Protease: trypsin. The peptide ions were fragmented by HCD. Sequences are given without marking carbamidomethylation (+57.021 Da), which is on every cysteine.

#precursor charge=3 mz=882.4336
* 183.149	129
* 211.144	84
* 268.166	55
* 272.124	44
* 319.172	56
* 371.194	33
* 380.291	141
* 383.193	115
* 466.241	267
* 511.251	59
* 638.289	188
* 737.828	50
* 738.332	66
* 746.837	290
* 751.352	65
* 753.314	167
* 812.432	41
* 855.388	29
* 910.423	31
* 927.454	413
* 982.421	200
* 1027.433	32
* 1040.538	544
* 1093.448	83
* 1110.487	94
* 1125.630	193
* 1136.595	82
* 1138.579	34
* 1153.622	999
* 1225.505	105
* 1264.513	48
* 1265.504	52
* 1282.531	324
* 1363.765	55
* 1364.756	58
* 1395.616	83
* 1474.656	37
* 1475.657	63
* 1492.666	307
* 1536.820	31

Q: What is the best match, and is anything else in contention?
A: (carb)-EVVVRADDLLPLGDQTQDGDFGSR
Certainty: very strong
Close rivals: none found

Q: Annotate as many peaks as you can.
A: {"y_3+": 319.172, "y_4+": 466.241, "y_6+": 638.289, "y_7+": 753.314, "y_9+": 982.421, "y_10+": 1110.487, "y_11+": 1225.505, "y_12+": 1282.531, "y_13+": 1395.616, "y_14+": 1492.666, "y_14++": 746.837, "b_2+": 272.124, "b_3+": 371.194, "b_7+": 812.432, "b_8+": 927.454, "b_9+": 1040.538, "b_10+": 1153.622, "b_12+": 1363.765, "y_10-NH3+": 1093.448, "y_12-H2O+": 1264.513, "y_12-NH3+": 1265.504, "y_14-H2O+": 1474.656, "y_14-H2O++": 737.828, "b_8-NH3+": 910.423, "b_10-NH3+": 1136.595, "a_10+": 1125.630, "internal LP-CO": 183.149, "internal LP": 211.144, "internal PLG": 268.166, "internal PLGD": 383.193, "internal PLGDQ": 511.251, "y_14-H2O++ isotope": 738.332, "y_14-H2O+ isotope": 1475.657}

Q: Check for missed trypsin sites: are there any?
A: The enzyme failed to cut after R5, giving a count of 1.

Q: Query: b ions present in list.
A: b2, b3, b7, b8, b9, b10 and b12.

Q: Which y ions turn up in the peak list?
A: y3, y4, y6, y7, y9, y10, y11, y12, y13 and y14.

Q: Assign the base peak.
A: The identity of the m/z 1153.622 peak is b_10+: the first 10 residues (EVVVRADDLL), charge 1+.